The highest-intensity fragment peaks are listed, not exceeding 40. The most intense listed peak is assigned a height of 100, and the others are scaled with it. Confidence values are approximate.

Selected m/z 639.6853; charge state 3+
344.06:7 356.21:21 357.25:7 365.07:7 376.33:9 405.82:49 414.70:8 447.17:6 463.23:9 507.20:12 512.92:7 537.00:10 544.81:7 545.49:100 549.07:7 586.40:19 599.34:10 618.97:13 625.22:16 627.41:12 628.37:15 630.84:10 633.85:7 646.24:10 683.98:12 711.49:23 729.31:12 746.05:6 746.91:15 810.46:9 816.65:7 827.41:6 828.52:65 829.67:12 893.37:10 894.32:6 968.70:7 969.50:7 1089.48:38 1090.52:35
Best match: [TMT6plex]-DAVITVPVFFNQAE[Dehydrated]R
Conf.: 0.85
Chemical formula: C86[13C]4H138N21[15N]O24; Calculated mass: 1916.0359 Da; Error: -0.9 ppm; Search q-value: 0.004; Organism: Homo sapiens; Order not shown by the fragments: D1-I4, T5-V6, N11-A13, E14-R15
Annotation:
b6^2+: 414.70
y7^2+: 447.17
b7^2+: 463.23
b8^2+: 512.92
y9^2+: 545.49
y5: 599.34
b4: 628.37
p-H2O^3+: 633.85
b5 or y6-NH3: 729.31
b6-H2O: 810.46
b13^2+: 816.65
b6: 828.52
b6 M+1: 829.67
y7: 893.37
y7 M+1: 894.32
y9: 1089.48

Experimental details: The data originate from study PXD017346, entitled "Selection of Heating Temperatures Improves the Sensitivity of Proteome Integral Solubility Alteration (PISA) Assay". Taxon: Homo sapiens. The study evaluates how the choice of heating temperatures affects the sensitivity of the proteome integral solubility alteration (PISA) thermal shift assay. Human cell line lysate was treated with a ligand (here 10 mM NAD) or control, heated at selected temperatures (52 and 54 °C), and the soluble fractions were compared by TMT-based quantitative proteomics. Sample details: material: cell line lysate. The digesting enzyme was trypsin. Mass spectrometer Orbitrap Fusion, fragmentation CID. Fragment masses are of low resolution, good to about 0.5 m/z.